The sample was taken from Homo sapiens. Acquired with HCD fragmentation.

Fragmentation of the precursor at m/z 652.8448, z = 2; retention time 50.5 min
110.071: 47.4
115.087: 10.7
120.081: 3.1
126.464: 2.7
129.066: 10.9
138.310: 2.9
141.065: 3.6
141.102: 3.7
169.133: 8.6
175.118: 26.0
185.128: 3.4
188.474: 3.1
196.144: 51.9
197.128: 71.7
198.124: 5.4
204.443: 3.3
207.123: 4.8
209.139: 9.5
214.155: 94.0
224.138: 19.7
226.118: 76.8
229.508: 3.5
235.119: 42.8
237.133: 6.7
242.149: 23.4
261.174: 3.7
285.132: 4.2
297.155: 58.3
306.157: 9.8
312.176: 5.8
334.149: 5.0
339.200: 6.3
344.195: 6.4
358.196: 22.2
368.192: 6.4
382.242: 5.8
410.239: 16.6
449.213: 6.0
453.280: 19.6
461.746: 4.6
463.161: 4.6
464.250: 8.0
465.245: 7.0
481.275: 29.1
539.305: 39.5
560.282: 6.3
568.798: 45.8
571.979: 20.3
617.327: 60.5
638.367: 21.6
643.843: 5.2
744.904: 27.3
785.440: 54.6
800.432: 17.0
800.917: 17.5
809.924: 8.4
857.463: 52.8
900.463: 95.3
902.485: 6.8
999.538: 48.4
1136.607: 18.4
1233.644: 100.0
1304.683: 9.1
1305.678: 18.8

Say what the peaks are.
175.118,y1 +R
312.176,y2 +H
539.305,y5 +GGL
638.367,y6 +V
785.440,y7 +F
900.463,y8 +D
999.538,y9 +V
1136.607,y10 +H
568.798,y10^2
1233.644,y11 +P
617.327,y11^2
306.157,b3 +APH
560.282,y10-17^2
141.102,a2
643.843,prec-18^2
1304.683,prec
207.123,int. PH-28
209.139,int. HV-28
235.119,int. PH
237.133,int. HV
449.213,int. PHVD
110.071,Imm-H
120.081,Imm-F

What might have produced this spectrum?
APHVDFVGGLHR
Confidence: almost certain
Other possibilities: none close

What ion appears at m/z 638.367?
Assignment for m/z 638.367: y6, i.e. the last 6 residues (VGGLHR), charge 1+.